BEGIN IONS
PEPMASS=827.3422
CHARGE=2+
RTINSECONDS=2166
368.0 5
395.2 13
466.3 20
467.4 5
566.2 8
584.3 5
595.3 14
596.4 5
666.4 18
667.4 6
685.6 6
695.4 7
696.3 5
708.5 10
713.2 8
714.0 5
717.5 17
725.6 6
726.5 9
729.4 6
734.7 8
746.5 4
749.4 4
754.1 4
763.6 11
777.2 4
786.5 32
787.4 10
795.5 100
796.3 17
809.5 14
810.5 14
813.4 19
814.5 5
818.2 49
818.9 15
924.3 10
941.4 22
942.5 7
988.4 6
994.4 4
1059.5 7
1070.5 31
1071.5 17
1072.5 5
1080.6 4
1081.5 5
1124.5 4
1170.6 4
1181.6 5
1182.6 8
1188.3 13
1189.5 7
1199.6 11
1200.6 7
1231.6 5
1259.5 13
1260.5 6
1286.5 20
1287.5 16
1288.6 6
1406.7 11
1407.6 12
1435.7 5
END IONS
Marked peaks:
818.2: prec-H2O 2+
1070.5: y9
941.4: y8
1286.5: y11
466.3: y4
813.4: y7
666.4: y6
1071.5: y9 M+1
717.5: y12 2+
1287.5: y11 M+1
595.3: y5
395.2: y3
1259.5: b11
1188.3: b10
1199.6: y10
708.5: y12-H2O 2+
924.3: y8-NH3
713.2: b6
566.2: b5-H2O
1059.5: b9
1200.6: y10 M+1
695.4: b6-H2O
942.5: y8 M+1
1189.5: b10 M+1
988.4: b8
667.4: y6 M+1
1260.5: b11 M+1
1181.6: y10-H2O
368.0: b3
467.4: y4 M+1
814.5: y7 M+1
596.4: y5 M+1
584.3: b5
Candidate peptides:
1. YGM(ox)SEEQM(ox)AEAFTK: 99%
Modifications: oxidation on M3 and oxidation on M8
Chemical formula: C69H104N16O27S2
Matched intensity: 54%
Bonds covered: 10 of 13
Organism: Butyrivibrio fibrisolvens
Residues whose order the peaks leave open: Y1-G2, F12-K14

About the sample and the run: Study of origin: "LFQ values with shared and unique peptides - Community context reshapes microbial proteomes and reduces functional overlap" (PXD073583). Experimental condition: medium: YCFA medium. The peptides result from digestion with trypsin. Fragmentation = CID. Low-resolution MS/MS; allow 0.5 m/z on fragment masses.